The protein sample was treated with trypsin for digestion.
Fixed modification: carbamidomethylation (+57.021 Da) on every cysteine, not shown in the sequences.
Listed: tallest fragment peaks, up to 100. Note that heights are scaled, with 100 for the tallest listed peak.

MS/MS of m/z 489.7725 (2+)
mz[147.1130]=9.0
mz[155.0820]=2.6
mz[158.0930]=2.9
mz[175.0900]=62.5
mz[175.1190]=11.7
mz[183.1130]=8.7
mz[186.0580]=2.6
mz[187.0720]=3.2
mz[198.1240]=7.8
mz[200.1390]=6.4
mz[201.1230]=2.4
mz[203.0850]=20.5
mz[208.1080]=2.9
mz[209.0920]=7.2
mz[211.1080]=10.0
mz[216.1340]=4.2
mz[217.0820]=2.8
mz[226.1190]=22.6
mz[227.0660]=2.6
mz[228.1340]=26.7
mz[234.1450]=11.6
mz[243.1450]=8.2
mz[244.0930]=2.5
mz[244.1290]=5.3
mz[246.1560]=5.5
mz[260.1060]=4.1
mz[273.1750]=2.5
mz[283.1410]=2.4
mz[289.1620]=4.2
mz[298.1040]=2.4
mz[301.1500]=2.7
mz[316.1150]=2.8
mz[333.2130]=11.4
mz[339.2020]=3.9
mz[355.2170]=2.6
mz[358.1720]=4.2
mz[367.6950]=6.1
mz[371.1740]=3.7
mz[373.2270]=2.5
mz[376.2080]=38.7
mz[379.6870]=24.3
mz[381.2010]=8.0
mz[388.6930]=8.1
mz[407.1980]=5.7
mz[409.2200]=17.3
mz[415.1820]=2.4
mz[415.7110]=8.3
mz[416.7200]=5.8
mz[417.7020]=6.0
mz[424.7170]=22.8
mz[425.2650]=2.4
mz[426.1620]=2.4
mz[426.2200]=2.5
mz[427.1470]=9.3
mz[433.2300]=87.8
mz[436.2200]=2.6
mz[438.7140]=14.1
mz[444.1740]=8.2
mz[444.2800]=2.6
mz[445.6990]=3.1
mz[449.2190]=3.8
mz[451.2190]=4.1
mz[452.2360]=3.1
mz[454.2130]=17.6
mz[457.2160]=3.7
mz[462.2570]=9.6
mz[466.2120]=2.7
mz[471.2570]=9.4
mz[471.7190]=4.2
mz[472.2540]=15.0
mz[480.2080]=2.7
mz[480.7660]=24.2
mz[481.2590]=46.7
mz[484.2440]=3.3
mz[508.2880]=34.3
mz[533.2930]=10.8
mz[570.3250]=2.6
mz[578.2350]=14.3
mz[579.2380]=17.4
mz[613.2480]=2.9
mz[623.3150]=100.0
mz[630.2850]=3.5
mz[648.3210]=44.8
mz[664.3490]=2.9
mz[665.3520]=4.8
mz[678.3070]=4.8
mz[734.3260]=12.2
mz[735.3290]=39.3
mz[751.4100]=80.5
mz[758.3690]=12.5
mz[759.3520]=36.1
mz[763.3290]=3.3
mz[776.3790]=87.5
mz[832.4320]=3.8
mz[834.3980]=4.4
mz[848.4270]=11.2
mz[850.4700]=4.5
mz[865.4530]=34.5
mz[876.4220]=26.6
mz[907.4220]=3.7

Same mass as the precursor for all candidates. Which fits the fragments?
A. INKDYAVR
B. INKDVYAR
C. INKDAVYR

Option B, INKDVYAR. Matched b and y ion counts: 9 for A, 12 for B and 9 for C.

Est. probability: 99%
Assigned peaks: 175.1190 = y1, 246.1560 = y2, 409.2200 = y3, 508.2880 = y4, 623.3150 = y5, 751.4100 = y6, 376.2080 = y6^2+, 865.4530 = y7, 433.2300 = y7^2+, 228.1340 = b2, 471.2570 = b4, 570.3250 = b5, 158.0930 = y1-NH3, 367.6950 = y6-NH3^2+, 848.4270 = y7-NH3, 424.7170 = y7-NH3^2+, 211.1080 = b2-NH3, 339.2020 = b3-NH3, 200.1390 = a2, 480.7660 = prec-H2O^2+, 481.2590 = prec-NH3^2+, 216.1340 = int KD-CO, 243.1450 = int NK, 244.1290 = int KD, 358.1720 = int NKD